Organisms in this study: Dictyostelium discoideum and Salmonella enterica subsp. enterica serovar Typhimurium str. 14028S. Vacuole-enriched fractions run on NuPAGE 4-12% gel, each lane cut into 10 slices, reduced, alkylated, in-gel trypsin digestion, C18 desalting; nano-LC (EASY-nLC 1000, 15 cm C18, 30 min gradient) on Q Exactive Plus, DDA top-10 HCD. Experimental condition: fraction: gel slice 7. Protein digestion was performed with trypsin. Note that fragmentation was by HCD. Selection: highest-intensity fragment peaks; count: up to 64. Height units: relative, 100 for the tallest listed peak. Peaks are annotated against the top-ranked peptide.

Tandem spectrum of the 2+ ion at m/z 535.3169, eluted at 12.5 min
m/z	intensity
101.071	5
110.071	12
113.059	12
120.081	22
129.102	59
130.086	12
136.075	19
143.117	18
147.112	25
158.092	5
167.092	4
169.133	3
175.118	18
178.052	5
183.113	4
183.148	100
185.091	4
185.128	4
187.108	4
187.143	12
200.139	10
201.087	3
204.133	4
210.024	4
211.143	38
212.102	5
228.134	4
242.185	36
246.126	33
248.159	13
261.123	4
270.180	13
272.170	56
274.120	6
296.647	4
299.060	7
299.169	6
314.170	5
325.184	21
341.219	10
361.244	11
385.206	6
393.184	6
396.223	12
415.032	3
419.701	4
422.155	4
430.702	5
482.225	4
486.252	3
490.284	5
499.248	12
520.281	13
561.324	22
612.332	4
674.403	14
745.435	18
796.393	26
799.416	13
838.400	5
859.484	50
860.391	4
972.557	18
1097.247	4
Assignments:
- y1 +K, 147.112
- y2 +T, 248.159
- y3 +I, 361.244
- y4 +E, 490.284
- y5 +A, 561.324
- y6 +I, 674.403
- y7 +A, 745.435
- y8 +N, 859.484
- y9 +L, 972.557
- b2 +PL, 211.143
- b3 +N, 325.184
- b4 +A, 396.223
- y1-H2O, 129.102
- y1-NH3, 130.086
- a2, 183.148
- int(AI), 185.128
- int(LN-CO), 200.139
- int(AE), 201.087
- int(LN), 228.134
- int(LNA), 299.169
- int(IAE), 314.170
- int(AIAE), 385.206
Peptide call: PLNAIAEITK (0.99)
Modified residues: none; Formula: C48H84N12O15; Calculated mass: 1068.6179 Da; Precursor error: +1.2 ppm; Share of listed intensity explained: 51%; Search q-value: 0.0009; Protein's organism: Dictyostelium discoideum; Measured neutral mass: 1068.619 Da; Residues the ladder does not order: none